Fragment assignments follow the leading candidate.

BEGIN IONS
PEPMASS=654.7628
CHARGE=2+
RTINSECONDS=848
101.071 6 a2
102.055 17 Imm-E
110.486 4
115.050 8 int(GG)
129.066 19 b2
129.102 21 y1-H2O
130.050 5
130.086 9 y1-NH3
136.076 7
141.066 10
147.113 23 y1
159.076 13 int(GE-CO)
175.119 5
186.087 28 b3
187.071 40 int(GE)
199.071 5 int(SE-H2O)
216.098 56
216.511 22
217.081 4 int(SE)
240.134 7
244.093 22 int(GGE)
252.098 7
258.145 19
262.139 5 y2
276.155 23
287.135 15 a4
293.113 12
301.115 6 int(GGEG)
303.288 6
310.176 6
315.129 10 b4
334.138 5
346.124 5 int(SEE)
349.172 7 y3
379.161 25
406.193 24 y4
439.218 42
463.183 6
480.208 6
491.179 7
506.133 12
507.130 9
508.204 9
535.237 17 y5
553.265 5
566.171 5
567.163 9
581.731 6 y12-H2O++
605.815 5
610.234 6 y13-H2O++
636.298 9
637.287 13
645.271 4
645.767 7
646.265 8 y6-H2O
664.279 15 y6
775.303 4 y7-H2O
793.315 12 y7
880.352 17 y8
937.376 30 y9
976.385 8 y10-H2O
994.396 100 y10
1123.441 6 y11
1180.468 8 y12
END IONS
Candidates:
1. AGGEGGSEEEGSDK (very high, 99%)
Modifications: none; Precursor mass error: -0.2 ppm; Cleavages seen: 12 of 13; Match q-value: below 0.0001; Source protein: Neurofilament medium polypeptide (NEFM, P07197); Residues: 777-790; Taxon: Homo sapiens; Measured neutral mass: 1307.511 Da; Residues whose order the peaks leave open: A1-G2

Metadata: Sample species: Homo sapiens. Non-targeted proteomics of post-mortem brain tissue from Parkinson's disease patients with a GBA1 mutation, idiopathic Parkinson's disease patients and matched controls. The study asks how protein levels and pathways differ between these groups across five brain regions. Recorded for this sample: material: brain tissue; clinical group: idiopathic Parkinson's disease. Enzymatic digestion was performed using trypsin. Mass spectrometer: Q Exactive HF. Fragmentation method: HCD.